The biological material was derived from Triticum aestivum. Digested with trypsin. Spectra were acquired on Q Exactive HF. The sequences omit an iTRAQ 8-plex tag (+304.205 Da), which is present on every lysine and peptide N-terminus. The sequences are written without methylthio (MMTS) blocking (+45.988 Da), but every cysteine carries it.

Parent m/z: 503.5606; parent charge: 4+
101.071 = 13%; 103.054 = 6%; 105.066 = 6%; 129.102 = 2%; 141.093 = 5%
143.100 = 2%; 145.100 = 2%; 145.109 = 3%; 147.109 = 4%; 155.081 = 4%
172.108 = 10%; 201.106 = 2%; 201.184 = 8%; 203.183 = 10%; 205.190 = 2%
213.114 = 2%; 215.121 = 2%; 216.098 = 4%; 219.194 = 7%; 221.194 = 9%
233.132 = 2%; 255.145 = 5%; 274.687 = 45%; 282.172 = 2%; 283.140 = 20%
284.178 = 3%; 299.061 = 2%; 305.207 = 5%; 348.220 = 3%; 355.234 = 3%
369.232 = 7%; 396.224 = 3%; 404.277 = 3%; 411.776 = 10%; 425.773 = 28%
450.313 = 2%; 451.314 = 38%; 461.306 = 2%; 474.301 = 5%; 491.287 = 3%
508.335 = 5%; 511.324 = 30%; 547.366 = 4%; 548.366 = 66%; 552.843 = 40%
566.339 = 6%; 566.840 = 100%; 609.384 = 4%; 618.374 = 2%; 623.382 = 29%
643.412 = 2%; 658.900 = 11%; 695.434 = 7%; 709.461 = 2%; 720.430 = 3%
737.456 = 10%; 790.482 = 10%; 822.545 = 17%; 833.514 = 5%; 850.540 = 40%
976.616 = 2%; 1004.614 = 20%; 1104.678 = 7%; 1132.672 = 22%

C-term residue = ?
Lysine (K)

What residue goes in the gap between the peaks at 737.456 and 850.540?
Subtraction gives 113.084, which matches the residue mass of leucine or isoleucine (L/I) (113.084).

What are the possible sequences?
RLYIPGQLAFPK (near certain)

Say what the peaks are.
451.314 is y(1); 548.366 is y(2); 274.687 is y(2) 2+; 695.434 is y(3); 348.220 is y(3) 2+; 461.306 is b(1); 737.456 is b(3); 369.232 is b(3) 2+; 850.540 is b(4); 425.773 is b(4) 2+; 474.301 is b(5) 2+; 1004.614 is b(6); 1132.672 is b(7); 566.840 is b(7) 2+; 623.382 is b(8) 2+; 658.900 is b(9) 2+; 720.430 is b(3)-NH3; 833.514 is b(4)-NH3; 709.461 is a(3); 822.545 is a(4); 976.616 is a(6); 1104.678 is a(7); 155.081 is internal PG; 283.140 is internal PGQ; 396.224 is internal IPGQ; 101.071 is imm. Q

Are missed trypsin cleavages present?
1 skipped, after R1.

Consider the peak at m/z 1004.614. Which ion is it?
That's b(6) at m/z 1004.614, in other words the first 6 residues (RLYIPG), charge 1+.

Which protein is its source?
peptidylprolyl isomerase (CFC21_109111, A0A9R1MK68), residues 191 to 202.

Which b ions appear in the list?
b1, b3, b4, b5, b6, b7, b8 and b9.